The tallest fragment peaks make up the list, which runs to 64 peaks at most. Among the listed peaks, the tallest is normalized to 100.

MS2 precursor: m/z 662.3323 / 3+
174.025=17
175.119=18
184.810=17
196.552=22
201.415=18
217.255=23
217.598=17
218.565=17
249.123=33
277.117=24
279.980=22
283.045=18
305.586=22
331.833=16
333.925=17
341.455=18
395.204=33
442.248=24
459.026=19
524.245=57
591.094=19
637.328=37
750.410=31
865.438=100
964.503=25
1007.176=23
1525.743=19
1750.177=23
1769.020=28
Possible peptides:
  EFISELNSTVDLIEYGR | 99%
Chemical formula: C88H137N21O31
Share of listed intensity explained: 47%
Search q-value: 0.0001
Protein match: Perilipin (PLIN2, A0A671YVB0)
Protein's organism: Sparus aurata
Precursor neutral mass: 1983.975 Da
Fragment matches: y1+ (175.119), y3+ (395.204), y4+ (524.245), y5+ (637.328), y6+ (750.410), y7+ (865.438), y8+ (964.503), b2+ (277.117), a2+ (249.123)

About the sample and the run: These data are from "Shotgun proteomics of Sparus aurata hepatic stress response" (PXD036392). Sample origin: Sparus aurata. Recorded for this sample: material: liver; trial: overcrowding; time: 54 days. Digested with trypsin. MS instrument: Q Exactive.